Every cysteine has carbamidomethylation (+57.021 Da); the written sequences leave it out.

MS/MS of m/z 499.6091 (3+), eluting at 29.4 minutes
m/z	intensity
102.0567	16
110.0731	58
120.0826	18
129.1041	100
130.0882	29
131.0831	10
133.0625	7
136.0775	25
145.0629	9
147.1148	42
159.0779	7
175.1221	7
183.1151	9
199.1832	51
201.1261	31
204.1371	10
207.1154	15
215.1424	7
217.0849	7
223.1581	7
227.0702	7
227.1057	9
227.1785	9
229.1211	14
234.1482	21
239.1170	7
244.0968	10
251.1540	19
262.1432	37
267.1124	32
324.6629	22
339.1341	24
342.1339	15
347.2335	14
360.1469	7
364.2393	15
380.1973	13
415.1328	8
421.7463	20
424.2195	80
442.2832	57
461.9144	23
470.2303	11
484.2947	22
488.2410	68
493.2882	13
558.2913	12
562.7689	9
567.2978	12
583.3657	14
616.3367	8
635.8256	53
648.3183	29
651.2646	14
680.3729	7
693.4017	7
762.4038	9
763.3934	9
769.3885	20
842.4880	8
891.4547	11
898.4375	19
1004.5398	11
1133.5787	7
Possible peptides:
- LLHELSSTKPEDK | 0.99
Calculated monoisotopic mass: 1495.7882 Da; Error: +11.5 ppm; Explained intensity: 54%; Bond coverage: 10 of 12; Measured neutral mass: 1495.805 Da
What each peak is:
- 147.1148: y1
- 262.1432: y2
- 488.2410: y4
- 616.3367: y5
- 891.4547: y8
- 1004.5398: y9
- 1133.5787: y10
- 567.2978: y10²⁺
- 635.8256: y11²⁺
- 424.2195: y11³⁺
- 461.9144: y12³⁺
- 227.1785: b2
- 364.2393: b3
- 493.2882: b4
- 693.4017: b6
- 129.1041: y1-H2O
- 130.0882: y1-NH3
- 470.2303: y4-H2O
- 558.2913: y10-H2O²⁺
- 199.1832: a2
- 342.1339: int PED
- 380.1973: int LHE
- 102.0567: imm(E)
- 110.0731: imm(H)

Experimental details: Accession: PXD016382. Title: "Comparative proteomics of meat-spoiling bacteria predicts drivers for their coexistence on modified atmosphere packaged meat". Cells lysed in 8 M urea by bead beating, reduced (DTT), alkylated (chloroacetamide), trypsin digested, desalted; nanoLC C18 50 min gradient on Q Exactive HF-X, DDA, HCD, positive mode, label-free quantification. Proteins were digested with trypsin. The peptide ions were fragmented by HCD; the mass spectrometer was Q Exactive HF-X.